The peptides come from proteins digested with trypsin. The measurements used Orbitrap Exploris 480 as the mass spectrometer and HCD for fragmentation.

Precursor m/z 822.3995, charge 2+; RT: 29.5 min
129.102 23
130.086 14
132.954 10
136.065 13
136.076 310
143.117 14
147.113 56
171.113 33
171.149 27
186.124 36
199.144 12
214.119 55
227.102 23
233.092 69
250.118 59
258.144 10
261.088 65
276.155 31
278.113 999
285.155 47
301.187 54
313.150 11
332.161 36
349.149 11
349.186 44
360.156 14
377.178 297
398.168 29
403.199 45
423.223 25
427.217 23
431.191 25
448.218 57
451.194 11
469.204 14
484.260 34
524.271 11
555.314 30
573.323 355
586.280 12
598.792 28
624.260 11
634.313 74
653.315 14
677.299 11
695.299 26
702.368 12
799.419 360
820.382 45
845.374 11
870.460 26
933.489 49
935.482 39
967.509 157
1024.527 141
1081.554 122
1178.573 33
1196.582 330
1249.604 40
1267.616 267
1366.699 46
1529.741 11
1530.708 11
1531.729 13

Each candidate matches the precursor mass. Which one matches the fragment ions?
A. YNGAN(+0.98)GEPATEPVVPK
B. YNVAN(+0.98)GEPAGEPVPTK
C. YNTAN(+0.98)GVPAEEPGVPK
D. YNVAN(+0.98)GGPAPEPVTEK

YNVAN(+0.98)GGPAPEPVTEK, listed as D. The number of matched b and y ions is 3 for A, 11 for B, 3 for C and 19 for D.

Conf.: near certain
Fragment assignments: [(147.11, "y1"), (276.16, "y2"), (573.32, "y5"), (702.37, "y6"), (799.42, "y7"), (870.46, "y8"), (967.51, "y9"), (484.26, "y9^2+"), (1024.53, "y10"), (1081.55, "y11"), (1196.58, "y12"), (598.79, "y12^2+"), (634.31, "y13^2+"), (1366.70, "y14"), (278.11, "b2"), (377.18, "b3"), (448.22, "b4"), (677.30, "b7"), (845.37, "b9"), (129.10, "y1-18"), (130.09, "y1-17"), (258.14, "y2-18"), (555.31, "y5-18"), (427.22, "y8-17^2+"), (1178.57, "y12-18"), (261.09, "b2-17"), (360.16, "b3-17"), (431.19, "b4-17"), (250.12, "a2"), (349.19, "a3"), (143.12, "int. VA-28"), (171.11, "int. VA"), (186.12, "int. NV-28"), (214.12, "int. NV"), (227.10, "int. PE"), (285.16, "int. NVA"), (423.22, "int. PEPV"), (524.27, "int. PEPVT"), (653.32, "int. PEPVTE"), (136.08, "Imm-Y")]